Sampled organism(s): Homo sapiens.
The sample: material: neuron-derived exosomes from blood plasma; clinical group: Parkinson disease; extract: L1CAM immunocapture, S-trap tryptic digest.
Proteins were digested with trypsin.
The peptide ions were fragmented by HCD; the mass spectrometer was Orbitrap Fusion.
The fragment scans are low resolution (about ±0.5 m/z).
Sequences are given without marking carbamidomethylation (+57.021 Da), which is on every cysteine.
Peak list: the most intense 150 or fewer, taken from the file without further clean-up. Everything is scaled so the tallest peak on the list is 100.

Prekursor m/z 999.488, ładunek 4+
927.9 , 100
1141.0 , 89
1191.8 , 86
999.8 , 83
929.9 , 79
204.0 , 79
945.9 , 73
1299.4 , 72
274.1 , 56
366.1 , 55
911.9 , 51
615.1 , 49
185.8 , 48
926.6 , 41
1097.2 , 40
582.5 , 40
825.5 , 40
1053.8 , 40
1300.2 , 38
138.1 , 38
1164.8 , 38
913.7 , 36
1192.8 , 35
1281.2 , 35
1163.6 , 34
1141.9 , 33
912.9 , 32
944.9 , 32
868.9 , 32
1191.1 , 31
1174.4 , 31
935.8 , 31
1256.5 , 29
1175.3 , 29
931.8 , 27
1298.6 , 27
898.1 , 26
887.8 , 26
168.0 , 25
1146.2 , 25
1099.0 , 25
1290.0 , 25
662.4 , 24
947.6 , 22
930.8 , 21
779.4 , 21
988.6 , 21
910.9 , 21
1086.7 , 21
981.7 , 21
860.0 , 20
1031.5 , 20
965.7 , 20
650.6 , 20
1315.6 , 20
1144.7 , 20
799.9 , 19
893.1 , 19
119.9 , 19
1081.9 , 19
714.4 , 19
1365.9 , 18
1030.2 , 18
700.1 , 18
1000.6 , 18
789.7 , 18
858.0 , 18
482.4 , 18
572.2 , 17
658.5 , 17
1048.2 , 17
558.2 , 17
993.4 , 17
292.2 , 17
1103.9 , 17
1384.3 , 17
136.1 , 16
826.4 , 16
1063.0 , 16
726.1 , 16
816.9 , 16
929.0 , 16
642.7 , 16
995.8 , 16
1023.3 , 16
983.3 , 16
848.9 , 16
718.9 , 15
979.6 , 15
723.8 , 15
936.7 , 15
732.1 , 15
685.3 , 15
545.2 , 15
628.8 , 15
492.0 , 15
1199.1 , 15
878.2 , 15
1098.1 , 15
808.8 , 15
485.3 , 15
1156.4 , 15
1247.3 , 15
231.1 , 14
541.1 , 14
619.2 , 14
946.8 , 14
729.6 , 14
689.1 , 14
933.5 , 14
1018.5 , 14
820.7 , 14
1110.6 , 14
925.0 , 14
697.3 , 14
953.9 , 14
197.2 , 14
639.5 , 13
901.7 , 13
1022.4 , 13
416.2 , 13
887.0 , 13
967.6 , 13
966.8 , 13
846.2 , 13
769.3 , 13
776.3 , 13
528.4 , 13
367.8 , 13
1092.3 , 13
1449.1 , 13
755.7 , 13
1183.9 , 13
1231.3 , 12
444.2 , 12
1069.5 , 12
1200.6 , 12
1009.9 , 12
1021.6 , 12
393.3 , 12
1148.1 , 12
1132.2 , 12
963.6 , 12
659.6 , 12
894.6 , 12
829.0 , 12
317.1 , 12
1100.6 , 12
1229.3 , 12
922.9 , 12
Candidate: NSVDELNNNVEAVSQTSSSSFQYMYLLKDLWQKR via the M+1 peak (0.30)
Observed mass: 3993.923 Da (M+1 peak)
Matched peaks: y8 1086.7; y16++ 1053.8; y17++ 1097.2; y18++ 1141.0; y19++ 1191.1; y21++ 1298.6; b4 416.2; b5 545.2; b12 1299.4; b17++ 901.7; b18++ 944.9; b19++ 988.6; imm. F 119.9; imm. Y 136.1